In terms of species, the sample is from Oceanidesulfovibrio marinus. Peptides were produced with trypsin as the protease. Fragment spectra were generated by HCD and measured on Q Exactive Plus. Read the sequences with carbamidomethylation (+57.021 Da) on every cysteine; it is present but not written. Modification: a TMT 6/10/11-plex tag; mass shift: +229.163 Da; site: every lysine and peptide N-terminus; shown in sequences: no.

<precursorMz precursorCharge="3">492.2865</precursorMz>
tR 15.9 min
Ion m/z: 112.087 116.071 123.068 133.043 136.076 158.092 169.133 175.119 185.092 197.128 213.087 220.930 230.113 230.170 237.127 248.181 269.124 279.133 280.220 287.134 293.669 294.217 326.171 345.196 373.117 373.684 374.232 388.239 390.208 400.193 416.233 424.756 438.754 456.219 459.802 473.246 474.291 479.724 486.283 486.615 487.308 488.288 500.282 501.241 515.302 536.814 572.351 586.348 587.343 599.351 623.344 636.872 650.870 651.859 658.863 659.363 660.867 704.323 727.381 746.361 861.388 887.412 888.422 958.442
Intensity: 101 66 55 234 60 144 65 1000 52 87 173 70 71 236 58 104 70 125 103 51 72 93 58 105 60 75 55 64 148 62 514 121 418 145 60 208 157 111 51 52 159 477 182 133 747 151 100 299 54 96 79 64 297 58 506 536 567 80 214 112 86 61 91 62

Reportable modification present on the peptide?
No modification to report.

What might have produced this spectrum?
KCEVPVER
Assignment confidence: 99%
Runners-up: -

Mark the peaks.
| m/z | ion |
|---|---|
| 112.087 | imm(R-NH3) |
| 133.043 | imm(C(cam)) |
| 158.092 | y1-NH3 |
| 175.119 | y1 |
| 230.170 | whole tag |
| 287.134 | y2-NH3 |
| 294.217 | b1²⁺ |
| 326.171 | internal EVP |
| 374.232 | b2²⁺ |
| 438.754 | b3²⁺ |
| 486.283 | precursor-H2O³⁺ |
| 486.615 | precursor-NH3³⁺ |
| 488.288 | b4²⁺ |
| 500.282 | y4 |
| 536.814 | b5²⁺ |
| 586.348 | b6²⁺ |
| 599.351 | y5 |
| 650.870 | b7²⁺ |
| 888.422 | y7 |

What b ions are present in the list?
b1, b2, b3, b4, b5, b6 and b7.

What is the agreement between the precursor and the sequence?
Computed m/z 492.2866, giving -0.2 ppm error.

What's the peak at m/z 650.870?
m/z 650.870, ion b7²⁺, the first 7 residues (KCEVPVE), charge 2+.